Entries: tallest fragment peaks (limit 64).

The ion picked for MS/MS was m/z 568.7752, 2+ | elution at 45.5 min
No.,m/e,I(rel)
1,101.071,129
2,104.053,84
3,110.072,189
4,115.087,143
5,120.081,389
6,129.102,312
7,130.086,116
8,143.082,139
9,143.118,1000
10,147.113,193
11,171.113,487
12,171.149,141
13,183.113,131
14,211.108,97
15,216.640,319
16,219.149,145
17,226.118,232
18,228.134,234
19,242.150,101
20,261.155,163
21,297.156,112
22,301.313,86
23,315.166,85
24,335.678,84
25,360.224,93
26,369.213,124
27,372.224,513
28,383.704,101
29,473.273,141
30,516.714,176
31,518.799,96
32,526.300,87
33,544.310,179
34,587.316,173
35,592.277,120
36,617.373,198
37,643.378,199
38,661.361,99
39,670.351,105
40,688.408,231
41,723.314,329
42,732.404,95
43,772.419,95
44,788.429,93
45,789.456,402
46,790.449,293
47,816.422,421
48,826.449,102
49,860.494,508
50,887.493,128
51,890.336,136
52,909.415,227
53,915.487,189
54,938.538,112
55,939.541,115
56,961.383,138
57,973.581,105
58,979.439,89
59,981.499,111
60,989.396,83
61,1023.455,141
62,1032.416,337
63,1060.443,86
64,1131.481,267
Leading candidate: INSVMCEVNK [99%]
Share of listed intensity explained: 19%
Bonds covered: 8 of 9
Source protein: BAG family molecular chaperone regulator 5 (Bag5, Q8CI32)
Residues: 186-195
Species: Mus musculus
Measured neutral mass: 1135.536 Da
Residues the ladder does not order: C6-E7
Annotated peaks: 147.113 = y1 | 261.155 = y2 | 360.224 = y3 | 592.277 = y5 | 723.314 = y6 | 909.415 = y8 | 1023.455 = y9 | 228.134 = b2 | 315.166 = b3 | 129.102 = y1-H2O | 130.086 = y1-NH3 | 211.108 = b2-NH3 | 297.156 = b3-H2O | 104.053 = immonium M
Another precursor seems to contribute: AVAAGNSCRQEDVIATANLSRK/4 at m/z 569.30, with 171.113 = b2 | 242.150 = b3 | 617.373 = y5 | 688.408 = y6 | 789.456 = y7 | 860.494 = y8 | 973.581 = y9

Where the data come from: Sample origin: Mus musculus. The protease here was trypsin. Fragmentation by HCD; spectra measured on Q Exactive HF.